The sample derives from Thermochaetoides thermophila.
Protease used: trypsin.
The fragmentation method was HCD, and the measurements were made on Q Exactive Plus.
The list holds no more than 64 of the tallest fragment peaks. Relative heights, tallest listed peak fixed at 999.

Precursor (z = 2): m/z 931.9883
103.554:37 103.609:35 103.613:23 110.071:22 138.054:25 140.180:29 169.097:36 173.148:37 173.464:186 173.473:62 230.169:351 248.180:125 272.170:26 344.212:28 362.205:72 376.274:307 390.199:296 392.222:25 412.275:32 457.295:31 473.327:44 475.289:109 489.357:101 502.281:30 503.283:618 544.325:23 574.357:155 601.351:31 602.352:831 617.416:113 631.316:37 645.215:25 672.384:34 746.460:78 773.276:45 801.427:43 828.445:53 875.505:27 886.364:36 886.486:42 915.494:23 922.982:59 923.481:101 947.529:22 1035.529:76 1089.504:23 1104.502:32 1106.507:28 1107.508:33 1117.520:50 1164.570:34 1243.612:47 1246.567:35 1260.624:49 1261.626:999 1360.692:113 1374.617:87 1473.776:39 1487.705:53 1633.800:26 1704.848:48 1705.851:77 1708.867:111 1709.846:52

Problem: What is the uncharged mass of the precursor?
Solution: It is 1861.962 Da, since (m/z − 1.00728) × 2 gives that value.

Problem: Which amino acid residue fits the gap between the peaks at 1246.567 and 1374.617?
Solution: A residue mass of 128.059, that of glutamine (Q), matches the observed gap of 128.050.

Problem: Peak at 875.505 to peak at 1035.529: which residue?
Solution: Observed difference: 160.024. Matching residue: cysteine (C) with carbamidomethylation. Residue mass: 160.031.

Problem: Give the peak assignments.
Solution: intact tag (230.169) | a1 (362.205) | y1 (376.274) | b1 (390.199) | a2 (475.289) | y2 (489.357) | b2 (503.283) | a3 (574.357) | b3 (602.352) | y3 (617.416) | y8++ (631.316) | internal-PEC[Carbamidomethyl]EE (645.215) | y4 (746.460) | internal-PEC[Carbamidomethyl]EEQ (773.276) | b5 (828.445) | y5 (875.505) | p-H2O++ (922.982) | p-NH3++ (923.481) | y6 (1035.529) | b7 (1117.520) | y7 (1164.570) | y8-H2O (1243.612) | b8 (1246.567) | y8 (1261.626) | y9 (1360.692) | b9 (1374.617) | y10 (1473.776) | b10 (1487.705)

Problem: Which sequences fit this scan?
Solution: [TMT6plex]-C[Carbamidomethyl]LVPEC[Carbamidomethyl]EEQIK[TMT6plex] (confidence 99%)

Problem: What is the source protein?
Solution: proline--tRNA ligase (CTHT_0036140, G0S7A3, Chaetomium thermophilum), residues 473 to 483.

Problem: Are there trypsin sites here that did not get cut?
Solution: Zero.

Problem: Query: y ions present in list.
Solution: y1, y2, y3, y4, y5, y6, y7, y8, y9 and y10.